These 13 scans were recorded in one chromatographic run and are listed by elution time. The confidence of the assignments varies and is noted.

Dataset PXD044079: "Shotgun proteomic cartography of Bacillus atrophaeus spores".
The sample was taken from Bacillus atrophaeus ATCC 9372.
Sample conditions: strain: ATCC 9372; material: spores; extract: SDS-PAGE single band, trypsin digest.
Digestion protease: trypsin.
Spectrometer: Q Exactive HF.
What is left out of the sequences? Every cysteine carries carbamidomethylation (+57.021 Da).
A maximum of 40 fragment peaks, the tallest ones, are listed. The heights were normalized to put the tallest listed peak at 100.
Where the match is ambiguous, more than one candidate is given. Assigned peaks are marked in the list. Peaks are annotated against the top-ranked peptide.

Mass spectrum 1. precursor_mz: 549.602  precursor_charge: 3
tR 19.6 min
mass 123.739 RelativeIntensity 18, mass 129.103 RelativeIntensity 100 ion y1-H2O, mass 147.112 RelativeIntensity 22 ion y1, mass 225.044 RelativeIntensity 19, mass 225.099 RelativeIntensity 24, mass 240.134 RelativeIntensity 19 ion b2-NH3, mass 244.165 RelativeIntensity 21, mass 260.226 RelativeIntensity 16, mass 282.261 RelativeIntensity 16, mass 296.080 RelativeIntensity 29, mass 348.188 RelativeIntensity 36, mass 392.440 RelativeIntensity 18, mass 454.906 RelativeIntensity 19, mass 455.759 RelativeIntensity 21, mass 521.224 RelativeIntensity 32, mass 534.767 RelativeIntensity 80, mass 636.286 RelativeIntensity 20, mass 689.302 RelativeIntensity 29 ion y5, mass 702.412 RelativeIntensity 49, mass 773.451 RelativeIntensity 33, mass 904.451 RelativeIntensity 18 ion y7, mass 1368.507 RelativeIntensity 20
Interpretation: KQEVEESKEYYSK
How sure: 90%
Chemical formula: C72H111N17O27
Cleavages seen: 3 of 12
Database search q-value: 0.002
Protein match: Response regulator aspartate phosphatase (BATR1942_06825, A0ABM5LWQ9)
Measured neutral mass: 1645.784 Da
Residues whose order the peaks leave open: K1-E6, S7-K8, E9-S12

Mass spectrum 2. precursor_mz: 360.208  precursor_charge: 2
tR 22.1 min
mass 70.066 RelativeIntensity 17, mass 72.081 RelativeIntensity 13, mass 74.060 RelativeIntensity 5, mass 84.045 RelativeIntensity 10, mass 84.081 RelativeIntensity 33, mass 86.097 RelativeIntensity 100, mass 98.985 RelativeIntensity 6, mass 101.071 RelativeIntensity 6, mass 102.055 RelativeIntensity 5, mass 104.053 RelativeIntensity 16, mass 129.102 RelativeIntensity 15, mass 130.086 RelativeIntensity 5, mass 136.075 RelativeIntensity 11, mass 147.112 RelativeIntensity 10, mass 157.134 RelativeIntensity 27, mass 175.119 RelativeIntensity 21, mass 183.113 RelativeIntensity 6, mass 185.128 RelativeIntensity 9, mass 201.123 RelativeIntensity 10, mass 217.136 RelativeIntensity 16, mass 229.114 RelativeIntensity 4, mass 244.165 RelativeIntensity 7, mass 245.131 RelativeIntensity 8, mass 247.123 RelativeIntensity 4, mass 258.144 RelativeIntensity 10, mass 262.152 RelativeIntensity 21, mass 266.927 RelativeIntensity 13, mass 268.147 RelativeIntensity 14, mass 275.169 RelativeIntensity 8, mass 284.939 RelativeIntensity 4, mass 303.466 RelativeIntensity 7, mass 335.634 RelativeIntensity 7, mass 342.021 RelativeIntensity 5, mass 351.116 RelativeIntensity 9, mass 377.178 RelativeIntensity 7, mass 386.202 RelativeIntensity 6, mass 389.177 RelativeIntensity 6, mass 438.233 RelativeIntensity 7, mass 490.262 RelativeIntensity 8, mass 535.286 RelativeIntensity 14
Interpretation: not identified
Measured neutral mass: 718.401 Da

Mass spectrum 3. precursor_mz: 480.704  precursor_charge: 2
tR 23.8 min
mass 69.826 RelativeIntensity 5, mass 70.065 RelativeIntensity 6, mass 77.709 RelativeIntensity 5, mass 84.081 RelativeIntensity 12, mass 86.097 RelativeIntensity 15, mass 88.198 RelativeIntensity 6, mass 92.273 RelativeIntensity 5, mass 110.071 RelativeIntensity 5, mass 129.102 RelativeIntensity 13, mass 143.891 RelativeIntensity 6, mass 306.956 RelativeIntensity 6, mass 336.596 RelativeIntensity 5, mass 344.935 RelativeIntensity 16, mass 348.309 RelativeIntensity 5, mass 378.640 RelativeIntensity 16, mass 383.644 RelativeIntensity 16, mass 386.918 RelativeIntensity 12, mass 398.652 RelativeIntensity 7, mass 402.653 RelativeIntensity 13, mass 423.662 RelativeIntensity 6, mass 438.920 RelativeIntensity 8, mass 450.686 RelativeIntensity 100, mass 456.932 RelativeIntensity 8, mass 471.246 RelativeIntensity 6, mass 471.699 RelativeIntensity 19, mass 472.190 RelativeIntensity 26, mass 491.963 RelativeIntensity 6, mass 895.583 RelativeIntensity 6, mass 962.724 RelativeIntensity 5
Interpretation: no confident match
Measured neutral mass: 959.393 Da

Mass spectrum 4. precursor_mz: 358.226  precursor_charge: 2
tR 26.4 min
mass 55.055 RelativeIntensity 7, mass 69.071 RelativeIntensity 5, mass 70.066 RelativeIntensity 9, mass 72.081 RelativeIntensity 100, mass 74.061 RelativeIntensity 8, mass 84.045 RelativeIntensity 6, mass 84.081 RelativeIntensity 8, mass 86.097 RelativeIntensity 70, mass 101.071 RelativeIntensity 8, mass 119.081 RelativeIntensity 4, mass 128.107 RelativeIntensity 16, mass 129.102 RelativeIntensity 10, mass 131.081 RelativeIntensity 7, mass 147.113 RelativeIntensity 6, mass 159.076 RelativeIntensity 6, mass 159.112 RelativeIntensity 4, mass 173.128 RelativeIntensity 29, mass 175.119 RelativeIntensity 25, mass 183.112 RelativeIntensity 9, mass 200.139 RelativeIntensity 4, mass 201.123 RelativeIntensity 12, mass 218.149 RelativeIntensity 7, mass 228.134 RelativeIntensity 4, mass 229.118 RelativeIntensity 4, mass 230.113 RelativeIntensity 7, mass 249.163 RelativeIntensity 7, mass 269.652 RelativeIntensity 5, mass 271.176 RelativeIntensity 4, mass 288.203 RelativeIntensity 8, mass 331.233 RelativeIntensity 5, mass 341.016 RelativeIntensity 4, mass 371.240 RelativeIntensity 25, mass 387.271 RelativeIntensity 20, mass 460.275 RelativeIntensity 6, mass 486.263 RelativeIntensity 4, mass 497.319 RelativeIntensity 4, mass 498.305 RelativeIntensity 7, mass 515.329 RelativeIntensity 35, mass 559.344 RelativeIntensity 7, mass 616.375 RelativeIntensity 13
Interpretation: no confident match
Measured neutral mass: 714.437 Da

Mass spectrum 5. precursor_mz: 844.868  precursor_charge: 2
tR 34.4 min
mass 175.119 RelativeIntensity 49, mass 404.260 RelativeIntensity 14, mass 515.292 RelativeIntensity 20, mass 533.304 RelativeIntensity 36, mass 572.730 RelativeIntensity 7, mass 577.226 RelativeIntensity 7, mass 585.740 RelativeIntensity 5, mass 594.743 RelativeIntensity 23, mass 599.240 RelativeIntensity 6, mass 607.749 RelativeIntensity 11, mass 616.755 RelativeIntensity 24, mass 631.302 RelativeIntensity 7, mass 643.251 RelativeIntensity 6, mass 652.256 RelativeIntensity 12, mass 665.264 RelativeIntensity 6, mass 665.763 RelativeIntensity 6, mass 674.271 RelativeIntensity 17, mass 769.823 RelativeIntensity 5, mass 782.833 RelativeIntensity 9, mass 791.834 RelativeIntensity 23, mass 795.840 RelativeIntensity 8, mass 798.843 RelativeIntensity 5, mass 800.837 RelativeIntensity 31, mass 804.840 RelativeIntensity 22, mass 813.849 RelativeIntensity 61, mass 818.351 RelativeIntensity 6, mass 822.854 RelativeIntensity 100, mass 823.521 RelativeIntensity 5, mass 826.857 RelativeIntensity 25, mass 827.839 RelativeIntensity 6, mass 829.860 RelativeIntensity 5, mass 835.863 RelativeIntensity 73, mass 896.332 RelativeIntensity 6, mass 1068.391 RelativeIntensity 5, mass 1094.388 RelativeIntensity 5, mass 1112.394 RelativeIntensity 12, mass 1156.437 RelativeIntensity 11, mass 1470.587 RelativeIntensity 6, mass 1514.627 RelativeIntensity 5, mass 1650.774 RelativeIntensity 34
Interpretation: unassigned
Measured neutral mass: 1687.721 Da

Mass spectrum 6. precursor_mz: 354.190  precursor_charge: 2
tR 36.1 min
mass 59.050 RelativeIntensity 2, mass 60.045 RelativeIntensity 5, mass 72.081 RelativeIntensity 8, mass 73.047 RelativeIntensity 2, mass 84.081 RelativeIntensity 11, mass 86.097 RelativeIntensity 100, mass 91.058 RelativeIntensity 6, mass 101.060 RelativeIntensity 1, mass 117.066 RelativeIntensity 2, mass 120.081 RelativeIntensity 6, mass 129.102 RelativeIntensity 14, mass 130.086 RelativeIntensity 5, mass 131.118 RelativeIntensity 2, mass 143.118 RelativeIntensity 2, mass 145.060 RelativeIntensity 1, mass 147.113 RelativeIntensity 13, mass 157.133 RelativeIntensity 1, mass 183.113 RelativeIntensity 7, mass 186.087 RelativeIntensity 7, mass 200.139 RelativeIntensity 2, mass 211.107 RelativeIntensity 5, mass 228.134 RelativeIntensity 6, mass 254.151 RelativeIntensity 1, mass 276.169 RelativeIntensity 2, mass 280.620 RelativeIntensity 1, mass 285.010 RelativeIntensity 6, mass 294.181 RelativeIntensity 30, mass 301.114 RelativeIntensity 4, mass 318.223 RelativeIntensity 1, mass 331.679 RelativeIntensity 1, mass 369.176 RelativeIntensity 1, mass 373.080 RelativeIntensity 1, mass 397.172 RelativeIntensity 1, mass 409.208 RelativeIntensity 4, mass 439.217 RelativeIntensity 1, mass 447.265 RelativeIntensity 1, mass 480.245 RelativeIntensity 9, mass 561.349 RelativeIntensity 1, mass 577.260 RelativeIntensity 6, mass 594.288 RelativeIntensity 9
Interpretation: no reliable match
Measured neutral mass: 706.365 Da

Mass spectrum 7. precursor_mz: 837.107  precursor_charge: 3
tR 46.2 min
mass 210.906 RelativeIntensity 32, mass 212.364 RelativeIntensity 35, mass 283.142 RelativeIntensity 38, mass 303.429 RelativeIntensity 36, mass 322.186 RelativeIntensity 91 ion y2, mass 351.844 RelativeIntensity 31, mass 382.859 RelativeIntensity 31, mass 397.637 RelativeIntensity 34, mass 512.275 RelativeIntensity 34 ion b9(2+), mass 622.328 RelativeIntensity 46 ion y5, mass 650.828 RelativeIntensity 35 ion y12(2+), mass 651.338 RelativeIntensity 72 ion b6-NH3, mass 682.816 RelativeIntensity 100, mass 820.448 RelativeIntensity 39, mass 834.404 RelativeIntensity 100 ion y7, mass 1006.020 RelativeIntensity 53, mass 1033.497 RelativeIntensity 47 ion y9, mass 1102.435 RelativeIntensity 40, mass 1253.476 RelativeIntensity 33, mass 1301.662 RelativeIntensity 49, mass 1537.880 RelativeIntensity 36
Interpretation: NKEKPAHAFVSPGLAQPDGKDFR
How sure: 90%
Chemical formula: C112H173N33O33
Cleavages seen: 6 of 22
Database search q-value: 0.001
Protein match: Dipeptide ABC transporter (Dipeptide-binding lipoprotein) (BATR1942_04165, A0ABM5LVM4)
Measured neutral mass: 2508.299 Da
Residues whose order the peaks leave open: N1-F9, V10-S11, P12-L14, A15-Q16, P17-D18, G19-D21, F22-R23

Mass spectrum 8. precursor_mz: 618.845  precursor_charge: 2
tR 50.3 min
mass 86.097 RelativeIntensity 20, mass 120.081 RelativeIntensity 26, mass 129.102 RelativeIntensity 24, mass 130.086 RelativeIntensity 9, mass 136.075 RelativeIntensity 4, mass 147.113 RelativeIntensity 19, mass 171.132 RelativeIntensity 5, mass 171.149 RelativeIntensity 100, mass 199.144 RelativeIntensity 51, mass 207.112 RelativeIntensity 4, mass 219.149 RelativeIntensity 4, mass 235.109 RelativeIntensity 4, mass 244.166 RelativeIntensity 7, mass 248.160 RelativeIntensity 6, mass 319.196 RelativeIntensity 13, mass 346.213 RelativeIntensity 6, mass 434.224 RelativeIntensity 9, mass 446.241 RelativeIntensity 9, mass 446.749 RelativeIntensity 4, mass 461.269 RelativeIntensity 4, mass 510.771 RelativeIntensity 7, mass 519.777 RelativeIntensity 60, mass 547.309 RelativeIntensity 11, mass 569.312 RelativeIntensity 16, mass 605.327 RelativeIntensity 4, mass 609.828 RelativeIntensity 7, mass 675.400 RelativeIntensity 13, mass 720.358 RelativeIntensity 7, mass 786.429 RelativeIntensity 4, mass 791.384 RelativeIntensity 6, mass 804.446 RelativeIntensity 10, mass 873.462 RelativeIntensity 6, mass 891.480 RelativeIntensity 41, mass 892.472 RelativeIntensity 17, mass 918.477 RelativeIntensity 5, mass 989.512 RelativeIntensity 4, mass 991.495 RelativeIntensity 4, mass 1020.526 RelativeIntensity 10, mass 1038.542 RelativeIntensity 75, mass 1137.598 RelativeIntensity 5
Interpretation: not identified
Measured neutral mass: 1235.675 Da

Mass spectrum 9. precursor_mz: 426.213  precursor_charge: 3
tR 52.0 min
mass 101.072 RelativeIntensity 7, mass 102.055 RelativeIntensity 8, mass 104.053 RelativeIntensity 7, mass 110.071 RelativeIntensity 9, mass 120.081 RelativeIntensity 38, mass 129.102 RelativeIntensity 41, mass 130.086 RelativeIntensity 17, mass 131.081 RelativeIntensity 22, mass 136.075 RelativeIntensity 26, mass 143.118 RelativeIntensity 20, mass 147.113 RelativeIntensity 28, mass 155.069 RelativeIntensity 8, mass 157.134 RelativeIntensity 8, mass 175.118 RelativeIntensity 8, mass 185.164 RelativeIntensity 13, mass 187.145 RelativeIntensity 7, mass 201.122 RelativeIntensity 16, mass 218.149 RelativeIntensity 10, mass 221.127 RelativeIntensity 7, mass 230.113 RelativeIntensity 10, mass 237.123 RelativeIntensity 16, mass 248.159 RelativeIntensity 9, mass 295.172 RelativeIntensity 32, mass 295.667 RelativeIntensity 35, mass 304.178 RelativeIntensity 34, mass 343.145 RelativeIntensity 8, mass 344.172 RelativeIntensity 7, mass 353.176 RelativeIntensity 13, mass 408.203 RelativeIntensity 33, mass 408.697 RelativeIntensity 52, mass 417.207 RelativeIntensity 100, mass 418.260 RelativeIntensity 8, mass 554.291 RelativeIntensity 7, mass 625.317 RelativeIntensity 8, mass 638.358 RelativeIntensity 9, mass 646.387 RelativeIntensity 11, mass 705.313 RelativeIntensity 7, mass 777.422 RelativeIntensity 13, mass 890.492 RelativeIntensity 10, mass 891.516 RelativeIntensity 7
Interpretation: unassigned
Measured neutral mass: 1275.617 Da

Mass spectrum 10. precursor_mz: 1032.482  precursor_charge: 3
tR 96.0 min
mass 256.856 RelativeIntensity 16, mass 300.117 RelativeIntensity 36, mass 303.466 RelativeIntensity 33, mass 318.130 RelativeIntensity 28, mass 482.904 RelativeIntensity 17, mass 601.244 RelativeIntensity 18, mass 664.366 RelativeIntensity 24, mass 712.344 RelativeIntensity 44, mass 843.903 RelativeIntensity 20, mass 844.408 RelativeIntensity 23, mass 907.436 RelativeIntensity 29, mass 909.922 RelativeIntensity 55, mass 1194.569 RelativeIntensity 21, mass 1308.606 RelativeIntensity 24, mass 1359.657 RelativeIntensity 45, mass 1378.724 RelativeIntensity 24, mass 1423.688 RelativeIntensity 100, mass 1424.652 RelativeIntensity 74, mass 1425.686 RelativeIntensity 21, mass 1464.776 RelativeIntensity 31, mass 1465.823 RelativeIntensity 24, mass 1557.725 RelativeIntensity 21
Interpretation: not identified
Measured neutral mass: 3094.424 Da

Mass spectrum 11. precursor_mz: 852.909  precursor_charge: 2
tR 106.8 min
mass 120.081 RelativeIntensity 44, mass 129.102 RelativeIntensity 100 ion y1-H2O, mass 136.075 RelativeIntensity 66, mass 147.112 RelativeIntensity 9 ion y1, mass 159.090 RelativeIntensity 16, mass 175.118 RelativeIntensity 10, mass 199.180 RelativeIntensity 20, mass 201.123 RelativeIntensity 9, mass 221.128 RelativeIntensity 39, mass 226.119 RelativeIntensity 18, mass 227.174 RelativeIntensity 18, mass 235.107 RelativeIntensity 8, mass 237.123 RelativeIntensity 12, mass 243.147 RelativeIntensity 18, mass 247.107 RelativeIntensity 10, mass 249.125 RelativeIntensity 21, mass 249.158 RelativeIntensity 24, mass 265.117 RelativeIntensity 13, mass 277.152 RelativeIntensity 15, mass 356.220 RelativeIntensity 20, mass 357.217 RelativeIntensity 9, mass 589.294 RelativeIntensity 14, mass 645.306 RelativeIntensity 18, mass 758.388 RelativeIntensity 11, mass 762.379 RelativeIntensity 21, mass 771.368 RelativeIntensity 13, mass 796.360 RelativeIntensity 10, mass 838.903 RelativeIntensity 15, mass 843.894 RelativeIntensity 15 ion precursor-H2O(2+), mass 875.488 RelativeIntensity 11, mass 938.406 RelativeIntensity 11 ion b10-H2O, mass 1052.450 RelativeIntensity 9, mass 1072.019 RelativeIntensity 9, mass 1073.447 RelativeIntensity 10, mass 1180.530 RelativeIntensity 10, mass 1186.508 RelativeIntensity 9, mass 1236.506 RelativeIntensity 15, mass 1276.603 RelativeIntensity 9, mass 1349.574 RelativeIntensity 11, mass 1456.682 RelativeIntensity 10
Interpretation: AHASSCALGTRTNSSGK
How sure: 45%
Measured neutral mass: 1703.803 Da

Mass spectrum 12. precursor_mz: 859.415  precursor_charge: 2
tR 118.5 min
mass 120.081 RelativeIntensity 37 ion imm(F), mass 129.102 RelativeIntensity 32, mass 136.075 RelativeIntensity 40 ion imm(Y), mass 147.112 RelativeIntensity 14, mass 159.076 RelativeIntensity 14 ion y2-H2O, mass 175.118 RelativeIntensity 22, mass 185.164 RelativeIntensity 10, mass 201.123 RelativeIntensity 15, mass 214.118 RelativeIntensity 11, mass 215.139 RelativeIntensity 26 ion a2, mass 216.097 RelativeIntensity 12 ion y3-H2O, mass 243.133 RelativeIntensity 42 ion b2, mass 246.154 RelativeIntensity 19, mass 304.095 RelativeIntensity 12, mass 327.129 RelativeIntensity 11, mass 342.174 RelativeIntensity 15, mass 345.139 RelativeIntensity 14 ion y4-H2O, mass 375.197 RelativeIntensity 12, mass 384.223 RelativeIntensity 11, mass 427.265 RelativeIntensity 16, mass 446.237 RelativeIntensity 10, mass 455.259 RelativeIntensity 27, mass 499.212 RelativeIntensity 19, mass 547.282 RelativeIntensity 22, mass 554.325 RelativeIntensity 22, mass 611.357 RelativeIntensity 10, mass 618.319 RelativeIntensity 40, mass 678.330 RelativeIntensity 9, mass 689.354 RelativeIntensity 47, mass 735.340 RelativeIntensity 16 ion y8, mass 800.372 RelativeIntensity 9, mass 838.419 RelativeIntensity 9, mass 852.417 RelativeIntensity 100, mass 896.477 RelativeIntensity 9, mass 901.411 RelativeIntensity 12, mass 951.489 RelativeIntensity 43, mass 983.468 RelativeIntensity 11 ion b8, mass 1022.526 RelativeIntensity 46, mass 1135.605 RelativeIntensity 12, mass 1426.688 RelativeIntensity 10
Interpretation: IELDTTYFLTGTEGAS
How sure: 60%
Measured neutral mass: 1716.815 Da

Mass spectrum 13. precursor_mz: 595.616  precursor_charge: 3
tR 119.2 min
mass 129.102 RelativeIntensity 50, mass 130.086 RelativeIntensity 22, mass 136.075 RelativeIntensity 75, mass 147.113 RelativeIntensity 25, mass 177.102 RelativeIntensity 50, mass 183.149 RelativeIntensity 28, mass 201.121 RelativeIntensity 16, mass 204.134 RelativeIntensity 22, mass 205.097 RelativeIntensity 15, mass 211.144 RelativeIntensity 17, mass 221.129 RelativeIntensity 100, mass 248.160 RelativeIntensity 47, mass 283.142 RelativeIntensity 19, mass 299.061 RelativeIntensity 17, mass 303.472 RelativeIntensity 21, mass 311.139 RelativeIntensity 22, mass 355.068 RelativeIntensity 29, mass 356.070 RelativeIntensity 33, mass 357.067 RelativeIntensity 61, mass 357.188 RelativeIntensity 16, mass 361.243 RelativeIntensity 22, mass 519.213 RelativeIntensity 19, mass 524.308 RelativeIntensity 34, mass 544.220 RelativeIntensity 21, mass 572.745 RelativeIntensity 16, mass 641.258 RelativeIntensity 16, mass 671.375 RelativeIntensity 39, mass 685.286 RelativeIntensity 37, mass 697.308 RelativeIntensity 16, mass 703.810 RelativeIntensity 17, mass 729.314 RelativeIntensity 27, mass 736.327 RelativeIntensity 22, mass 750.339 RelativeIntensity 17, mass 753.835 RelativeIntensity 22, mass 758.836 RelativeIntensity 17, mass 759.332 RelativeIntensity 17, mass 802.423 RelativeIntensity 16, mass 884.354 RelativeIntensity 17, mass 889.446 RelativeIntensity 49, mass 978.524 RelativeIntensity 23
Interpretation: not identified
Measured neutral mass: 1783.826 Da